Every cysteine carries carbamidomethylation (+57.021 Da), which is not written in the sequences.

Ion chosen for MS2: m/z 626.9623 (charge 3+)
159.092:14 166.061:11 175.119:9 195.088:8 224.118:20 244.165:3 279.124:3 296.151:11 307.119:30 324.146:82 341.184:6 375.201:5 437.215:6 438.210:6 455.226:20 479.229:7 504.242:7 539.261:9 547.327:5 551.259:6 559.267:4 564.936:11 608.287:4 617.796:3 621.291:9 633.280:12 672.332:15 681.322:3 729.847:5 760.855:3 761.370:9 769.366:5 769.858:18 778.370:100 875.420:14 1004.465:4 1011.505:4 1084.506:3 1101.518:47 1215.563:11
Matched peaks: b6 778.370, b2 324.146, y9 1101.518, internal PDKN 455.226, y13-NH3^2 769.858, y11^2 672.332, Imm-W 159.092, b7 875.420, y5 633.280, y10 1215.563, a2 296.151, y14^3 564.936, p-NH3^3 621.291, y1 175.119, y6 761.370, y4 504.242, internal PDK 341.184, b7^2 438.210, y9^2 551.259, y13-H2O^2 769.366, y12^2 729.847, y3 375.201, y10^2 608.287, b8 1004.465, y9-NH3 1084.506, internal PDKNPE 681.322
Rank 1: WHPDKNPENKEEAER
Reliability: near certain
Mods: none
Formula: C80H119N25O28
Calculated mass: 1877.8656 Da
Error: -0.3 ppm
Intensity explained: 79%
Bonds covered: 13 of 14
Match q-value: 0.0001
Order not shown by the fragments: A13-E14

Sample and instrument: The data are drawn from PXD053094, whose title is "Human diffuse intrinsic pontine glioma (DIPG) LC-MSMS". Sample origin: Homo sapiens. The sample: material: anti-Flag immunoprecipitate from whole-cell lysate; extract: Flag affinity pull-down, SDS-PAGE gel bands. Proteins were subjected to digestion with trypsin. Fragmentation was carried out by HCD, with Q Exactive HF as the instrument.